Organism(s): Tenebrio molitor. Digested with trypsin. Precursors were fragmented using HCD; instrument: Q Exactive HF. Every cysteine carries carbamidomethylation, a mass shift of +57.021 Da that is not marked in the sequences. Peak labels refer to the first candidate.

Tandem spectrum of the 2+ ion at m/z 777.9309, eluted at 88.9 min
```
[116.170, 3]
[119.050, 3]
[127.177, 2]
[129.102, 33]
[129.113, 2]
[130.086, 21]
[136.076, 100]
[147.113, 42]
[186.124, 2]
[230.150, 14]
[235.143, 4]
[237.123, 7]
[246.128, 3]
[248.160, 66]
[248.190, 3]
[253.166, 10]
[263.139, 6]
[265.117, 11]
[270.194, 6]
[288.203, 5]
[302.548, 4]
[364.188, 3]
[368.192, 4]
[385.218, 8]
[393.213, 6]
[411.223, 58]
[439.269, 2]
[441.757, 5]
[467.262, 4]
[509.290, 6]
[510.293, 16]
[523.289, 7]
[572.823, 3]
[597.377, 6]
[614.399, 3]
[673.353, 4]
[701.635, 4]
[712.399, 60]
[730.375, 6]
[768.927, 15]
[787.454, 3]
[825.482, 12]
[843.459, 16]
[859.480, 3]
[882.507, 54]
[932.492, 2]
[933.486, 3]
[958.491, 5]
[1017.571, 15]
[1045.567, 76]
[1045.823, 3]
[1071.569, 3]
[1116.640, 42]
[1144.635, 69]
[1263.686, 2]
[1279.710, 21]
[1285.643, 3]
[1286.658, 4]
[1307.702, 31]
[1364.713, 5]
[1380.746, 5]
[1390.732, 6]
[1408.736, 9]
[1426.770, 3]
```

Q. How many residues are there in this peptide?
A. Residue count: 13.

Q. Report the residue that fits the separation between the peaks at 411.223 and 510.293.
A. The difference is 99.070, which corresponds to valine (V), residue mass 99.068.

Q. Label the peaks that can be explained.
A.
Imm-Y	136.076
b9	1045.567
b10	1144.635
y2	248.160
b6	712.399
y3	411.223
b8	882.507
y1	147.113
a10	1116.640
y1-H2O	129.102
b11	1307.702
a11	1279.710
y1-NH3	130.086
y4	510.293
y7	843.459
a9	1017.571
precursor-H2O++	768.927
y2-H2O	230.150
b7	825.482
int(YT)	265.117
b2-NH3	253.166
b12	1408.736
b3	385.218
b9++	523.289
int(YT-CO)	237.123
y6	730.375
y3-H2O	393.213
b5	597.377
b12-H2O	1390.732
b2	270.194
int(YV)	263.139
a12	1380.746
b8++	441.757
y8	958.491
b3-NH3	368.192
y5	673.353
int(YV-CO)	235.143
b4-NH3	467.262
y9	1071.569
b10++	572.823
int(VYT)	364.188
Imm-R	129.113

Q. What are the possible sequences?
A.
1) IRDVIDLGYVYTK (confidence 99%)

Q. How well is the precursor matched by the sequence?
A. Compared with the calculated m/z (777.9299), the error amounts to +1.2 ppm.